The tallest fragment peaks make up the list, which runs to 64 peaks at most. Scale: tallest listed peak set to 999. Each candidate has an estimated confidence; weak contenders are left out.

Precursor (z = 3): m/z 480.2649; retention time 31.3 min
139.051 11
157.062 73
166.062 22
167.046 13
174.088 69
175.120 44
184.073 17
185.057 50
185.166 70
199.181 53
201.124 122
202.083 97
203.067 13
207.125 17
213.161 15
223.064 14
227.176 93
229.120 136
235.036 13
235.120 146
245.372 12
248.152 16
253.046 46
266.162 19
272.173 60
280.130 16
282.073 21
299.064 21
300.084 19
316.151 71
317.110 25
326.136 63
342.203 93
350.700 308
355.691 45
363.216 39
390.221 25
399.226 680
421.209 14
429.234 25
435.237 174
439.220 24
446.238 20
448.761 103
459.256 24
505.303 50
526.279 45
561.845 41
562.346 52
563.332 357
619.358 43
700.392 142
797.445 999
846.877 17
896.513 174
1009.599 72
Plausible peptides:
- NSDIIVPHKYPR, probability 0.99
PTMs: none
Formula: C65H103N19O18
Precursor mass error: +0.0 ppm
Cleavages seen: 10 of 11
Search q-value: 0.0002
Fragment assignments:
| m/z | ion |
|---|---|
| 797.445 | y6+ |
| 399.226 | y6++ |
| 563.332 | y4+ |
| 350.700 | y5++ |
| 896.513 | y7+ |
| 435.237 | y3+ |
| 235.120 | internal PH |
| 700.392 | y5+ |
| 229.120 | internal DI |
| 201.124 | internal DI-CO |
| 448.761 | y7++ |
| 202.083 | b2+ |
| 227.176 | internal II |
| 342.203 | internal DII |
| 1009.599 | y8+ |
| 316.151 | internal SDI |
| 185.166 | internal IV-CO |
| 174.088 | a2+ |
| 272.173 | y2+ |
| 199.181 | internal II-CO |
| 562.346 | y9++ iso1 |
| 185.057 | b2-NH3+ |
| 505.303 | y8++ |
| 526.279 | internal PHKY |
| 175.120 | y1+ |
| 619.358 | y10++ |
| 561.845 | y9++ |
| 363.216 | internal PHK |
| 429.234 | internal SDII |
| 317.110 | b3+ |
| 300.084 | b3-NH3+ |
| 266.162 | internal HK |
| 184.073 | b2-H2O+ |
| 207.125 | internal PH-CO |
| 213.161 | internal IV |
| 203.067 | internal SD |

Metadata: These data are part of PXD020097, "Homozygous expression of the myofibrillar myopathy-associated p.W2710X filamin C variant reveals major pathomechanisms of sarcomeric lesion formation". Organism: Mus musculus. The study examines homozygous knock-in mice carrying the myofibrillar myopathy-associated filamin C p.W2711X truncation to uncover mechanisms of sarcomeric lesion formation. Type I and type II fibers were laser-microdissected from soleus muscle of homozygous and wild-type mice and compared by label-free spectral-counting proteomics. Conditions of this sample: material: soleus muscle fiber sarcoplasm, laser-microdissected; extract: tryptic digest. Protease: trypsin. Measured on Q Exactive.